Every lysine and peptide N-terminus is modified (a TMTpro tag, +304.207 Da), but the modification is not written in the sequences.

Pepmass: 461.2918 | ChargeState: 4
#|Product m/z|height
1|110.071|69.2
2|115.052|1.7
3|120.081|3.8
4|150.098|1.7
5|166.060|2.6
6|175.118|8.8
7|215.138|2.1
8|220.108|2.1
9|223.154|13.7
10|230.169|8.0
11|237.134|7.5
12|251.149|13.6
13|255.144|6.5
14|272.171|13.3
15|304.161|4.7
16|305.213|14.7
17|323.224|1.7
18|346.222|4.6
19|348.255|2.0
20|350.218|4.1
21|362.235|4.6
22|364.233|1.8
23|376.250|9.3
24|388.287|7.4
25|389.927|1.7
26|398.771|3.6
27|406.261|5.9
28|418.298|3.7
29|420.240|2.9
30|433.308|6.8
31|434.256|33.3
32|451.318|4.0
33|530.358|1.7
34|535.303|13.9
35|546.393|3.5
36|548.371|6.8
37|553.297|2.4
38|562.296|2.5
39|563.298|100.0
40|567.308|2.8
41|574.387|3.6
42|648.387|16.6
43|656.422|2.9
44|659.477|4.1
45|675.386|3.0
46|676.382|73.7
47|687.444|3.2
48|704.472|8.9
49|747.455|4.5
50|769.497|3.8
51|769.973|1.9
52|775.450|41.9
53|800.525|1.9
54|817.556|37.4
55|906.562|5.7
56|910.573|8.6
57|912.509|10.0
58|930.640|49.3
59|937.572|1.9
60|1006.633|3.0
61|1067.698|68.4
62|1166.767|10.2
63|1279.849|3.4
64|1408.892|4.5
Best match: EELVHLIKPR
Probability: 0.99
Neutral mass: 1841.138 Da
Fragment ions: y_1+ at 175.118, y_2+ at 272.171, y_3+ at 704.472, y_4+ at 817.556, y_5+ at 930.640, y_6+ at 1067.698, y_7+ at 1166.767, y_8+ at 1279.849, y_9+ at 1408.892, b_1+ at 434.256, b_2+ at 563.298, b_3+ at 676.382, b_4+ at 775.450, b_5+ at 912.509, y_2-NH3+ at 255.144, y_3-NH3+ at 687.444, y_4-NH3+ at 800.525, a_1+ at 406.261, a_2+ at 535.303, a_3+ at 648.387, a_4+ at 747.455, HL-CO internal at 223.154, VH internal at 237.134, HL internal at 251.149, LVH internal at 350.218, HLI internal at 364.233, KP internal at 530.358, IK internal at 546.393, LIK internal at 659.477, immonium H at 110.071, intact tag at 305.213

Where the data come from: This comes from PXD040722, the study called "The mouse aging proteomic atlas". Sample: Mus musculus. Proteins were cut into peptides with trypsin. Instrument of acquisition: Orbitrap Fusion Lumos.